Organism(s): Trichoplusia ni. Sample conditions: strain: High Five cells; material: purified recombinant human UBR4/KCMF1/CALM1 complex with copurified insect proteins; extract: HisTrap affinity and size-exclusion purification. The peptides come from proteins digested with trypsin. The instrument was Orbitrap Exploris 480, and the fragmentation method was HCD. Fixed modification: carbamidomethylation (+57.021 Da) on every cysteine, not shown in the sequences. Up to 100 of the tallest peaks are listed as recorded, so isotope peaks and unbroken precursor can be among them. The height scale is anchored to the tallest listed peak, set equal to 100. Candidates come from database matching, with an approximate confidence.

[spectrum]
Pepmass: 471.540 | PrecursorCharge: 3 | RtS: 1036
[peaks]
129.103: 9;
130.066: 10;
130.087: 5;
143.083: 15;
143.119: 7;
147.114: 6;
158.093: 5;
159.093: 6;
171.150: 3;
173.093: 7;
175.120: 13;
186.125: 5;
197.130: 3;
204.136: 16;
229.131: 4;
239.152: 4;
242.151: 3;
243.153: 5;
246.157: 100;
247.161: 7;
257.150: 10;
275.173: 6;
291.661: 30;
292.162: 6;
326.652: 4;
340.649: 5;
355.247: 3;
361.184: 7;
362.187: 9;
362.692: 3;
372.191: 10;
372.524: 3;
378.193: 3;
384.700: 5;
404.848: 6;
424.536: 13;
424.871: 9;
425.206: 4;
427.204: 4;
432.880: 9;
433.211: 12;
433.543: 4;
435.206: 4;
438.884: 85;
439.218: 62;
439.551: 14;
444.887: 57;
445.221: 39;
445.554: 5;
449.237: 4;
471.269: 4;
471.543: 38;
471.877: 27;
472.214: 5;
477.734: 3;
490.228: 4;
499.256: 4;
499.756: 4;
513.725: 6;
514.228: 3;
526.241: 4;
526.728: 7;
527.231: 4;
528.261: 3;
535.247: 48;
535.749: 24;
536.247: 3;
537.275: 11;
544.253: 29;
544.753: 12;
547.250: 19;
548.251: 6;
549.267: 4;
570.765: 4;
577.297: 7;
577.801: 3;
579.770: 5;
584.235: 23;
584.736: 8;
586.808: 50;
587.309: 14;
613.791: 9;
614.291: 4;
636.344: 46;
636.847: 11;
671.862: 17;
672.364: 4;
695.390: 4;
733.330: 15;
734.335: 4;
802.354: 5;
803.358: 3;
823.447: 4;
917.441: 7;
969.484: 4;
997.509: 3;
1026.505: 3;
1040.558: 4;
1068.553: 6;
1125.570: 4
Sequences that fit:
#1 AERRS(+79.97)WGEDAR	near certain, 99%
Chemical formula: C54H86N21O22P; Calculated mass: 1411.5994 Da; Bonds covered: 8 of 10; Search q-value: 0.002; Precursor neutral mass: 1411.598 Da; Residues whose order the peaks leave open: A1-E2
Marked peaks: {"158.09": "y1-NH3", "159.09": "Imm-W", "173.09": "a2", "175.12": "y1", "229.13": "y2-NH3", "246.16": "y2", "247.16": "y2 M+1", "257.15": "b4^2+", "291.66": "b5-H3PO4^2+", "292.16": "b5-H3PO4^2+ M+1", "340.65": "b5^2+", "361.18": "y3", "384.70": "b6-H3PO4^2+", "404.85": "y9^3+", "438.88": "parent-H3PO4^3+", "439.22": "parent-H3PO4^3+ M+1", "439.55": "parent-H3PO4^3+ M+2", "471.54": "parent^3+", "471.88": "parent^3+ M+1", "472.21": "parent^3+ M+2", "477.73": "b8-H3PO4^2+", "490.23": "y4", "535.25": "b9-H3PO4^2+", "535.75": "b9-H3PO4^2+ M+1", "536.25": "b9-H3PO4^2+ M+2", "547.25": "y5", "548.25": "y5 M+1", "570.77": "b10-H3PO4^2+", "584.24": "b9^2+", "584.74": "b9^2+ M+1", "733.33": "y6", "734.34": "y6 M+1", "802.35": "y7-H3PO4", "803.36": "y7-H3PO4 M+1"}